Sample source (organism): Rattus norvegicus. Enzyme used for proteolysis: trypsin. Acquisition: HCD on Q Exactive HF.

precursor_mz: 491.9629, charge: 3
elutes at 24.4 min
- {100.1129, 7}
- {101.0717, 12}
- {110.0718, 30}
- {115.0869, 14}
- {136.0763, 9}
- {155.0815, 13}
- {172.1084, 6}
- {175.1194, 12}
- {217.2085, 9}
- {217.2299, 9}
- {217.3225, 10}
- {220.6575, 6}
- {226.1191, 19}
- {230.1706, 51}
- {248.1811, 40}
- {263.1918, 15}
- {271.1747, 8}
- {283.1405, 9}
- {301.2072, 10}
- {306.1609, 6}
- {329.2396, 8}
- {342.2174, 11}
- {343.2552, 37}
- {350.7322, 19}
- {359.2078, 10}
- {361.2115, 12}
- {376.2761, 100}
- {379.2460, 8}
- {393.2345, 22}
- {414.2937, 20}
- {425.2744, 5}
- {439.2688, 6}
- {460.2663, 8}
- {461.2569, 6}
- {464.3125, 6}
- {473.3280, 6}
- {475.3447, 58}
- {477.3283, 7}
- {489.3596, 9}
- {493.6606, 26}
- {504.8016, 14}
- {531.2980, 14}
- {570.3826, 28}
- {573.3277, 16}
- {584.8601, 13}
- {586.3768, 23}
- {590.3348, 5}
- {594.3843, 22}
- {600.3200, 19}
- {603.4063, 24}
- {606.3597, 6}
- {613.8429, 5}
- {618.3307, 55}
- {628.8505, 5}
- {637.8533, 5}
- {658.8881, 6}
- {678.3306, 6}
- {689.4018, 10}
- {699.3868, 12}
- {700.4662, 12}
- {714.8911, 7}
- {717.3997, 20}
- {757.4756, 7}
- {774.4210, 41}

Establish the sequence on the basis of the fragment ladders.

Precursor at m/z 491.9629 and 3+, hence neutral mass 1472.867 Da.

y series, C-terminal residue first, counted from water plus a proton (19.018):
y1 376.2761: +357.2583 = K(+229.16)
y2 475.3447: +99.0686 = V
y3 603.4063: +128.0616 = Q
y5 757.4756: +154.0693 = a gap that could be G + P
Beyond the last y ion, up to the whole peptide (MH+): 716.40 = a gap of unknown composition

b ladder, read from the N-terminal end, beginning with a proton (1.007):
b2 460.2663: +459.2590 = a gap that could be E + T, or M + V, after taking off the terminal +229.16
b3 531.2980: +71.0317 = A
b4 618.3307: +87.0327 = S
b5 717.3997: +99.0690 = V
b6 774.4210: +57.0213 = G

b 774.4210 plus y 603.4063 differs from the neutral mass plus two protons by 97.05 = P

Sequence with mass gaps: {459.2590}ASVGPQVK(tmt).

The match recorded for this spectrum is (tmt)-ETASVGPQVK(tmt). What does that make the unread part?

459.2590 = (tmt)-ET (calculated 459.253)
Its calculated mass is 1472.860 Da, and the precursor gives 1472.867.

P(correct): 0.99
Fragment ions: immonium Q = 101.0717, int. GP = 155.0815, int. PQ = 226.1191, intact tag = 230.1706, int. GPQ = 283.1405, y4-NH3^2+ = 342.2174, y4^2+ = 350.7322, y1 = 376.2761, y5^2+ = 379.2460, b2 = 460.2663, y2 = 475.3447, b3 = 531.2980, y3-NH3 = 586.3768, a4 = 590.3348, b4-H2O = 600.3200, y3 = 603.4063, b4 = 618.3307, a5 = 689.4018, b5-H2O = 699.3868, b5 = 717.3997, y5 = 757.4756, b6 = 774.4210